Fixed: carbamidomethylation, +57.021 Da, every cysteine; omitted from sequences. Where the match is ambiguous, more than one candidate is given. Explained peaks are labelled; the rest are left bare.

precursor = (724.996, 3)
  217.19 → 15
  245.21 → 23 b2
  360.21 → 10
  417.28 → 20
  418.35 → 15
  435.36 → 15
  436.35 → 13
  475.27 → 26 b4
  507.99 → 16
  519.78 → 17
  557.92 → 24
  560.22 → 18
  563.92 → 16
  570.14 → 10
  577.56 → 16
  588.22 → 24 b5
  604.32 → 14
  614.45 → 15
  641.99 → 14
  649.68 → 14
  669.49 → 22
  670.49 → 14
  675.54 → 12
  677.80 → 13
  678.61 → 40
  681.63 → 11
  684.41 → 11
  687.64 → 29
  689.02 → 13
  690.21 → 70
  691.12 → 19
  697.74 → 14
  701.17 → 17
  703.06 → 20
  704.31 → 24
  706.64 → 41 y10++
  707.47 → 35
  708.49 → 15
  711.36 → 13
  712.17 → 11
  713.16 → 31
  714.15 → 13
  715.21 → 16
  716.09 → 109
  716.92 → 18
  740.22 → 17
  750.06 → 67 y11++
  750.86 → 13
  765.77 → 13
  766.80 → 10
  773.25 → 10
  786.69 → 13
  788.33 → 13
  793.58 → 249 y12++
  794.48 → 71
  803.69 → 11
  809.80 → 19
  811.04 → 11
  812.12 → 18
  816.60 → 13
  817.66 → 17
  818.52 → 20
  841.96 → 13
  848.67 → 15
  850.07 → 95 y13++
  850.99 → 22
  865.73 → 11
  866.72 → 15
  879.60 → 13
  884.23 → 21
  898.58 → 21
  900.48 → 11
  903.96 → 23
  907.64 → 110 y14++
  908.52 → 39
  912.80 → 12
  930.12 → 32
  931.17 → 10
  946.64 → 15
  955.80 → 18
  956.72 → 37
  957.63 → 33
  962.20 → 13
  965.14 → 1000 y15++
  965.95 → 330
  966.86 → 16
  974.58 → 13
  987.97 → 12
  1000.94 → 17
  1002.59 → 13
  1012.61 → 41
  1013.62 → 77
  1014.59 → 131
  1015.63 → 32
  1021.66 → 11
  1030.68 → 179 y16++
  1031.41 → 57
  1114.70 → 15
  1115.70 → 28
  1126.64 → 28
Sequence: IMDDLSSDCQHYIWVYK
Estimated confidence: 0.99
Other possibilities: nothing close
Modified residues: only the fixed ones; Elemental formula: C97H141N23O30S2; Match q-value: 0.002; Observed mass: 2171.966 Da

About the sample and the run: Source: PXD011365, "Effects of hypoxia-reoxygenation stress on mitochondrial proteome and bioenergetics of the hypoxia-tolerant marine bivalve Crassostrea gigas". The sample derives from Magallana gigas. The sample: material: gill mitochondria; extract: phosphoprotein-enriched mitochondrial proteins. Digestion enzyme: trypsin. Fragment m/z values are accurate only to about 0.5.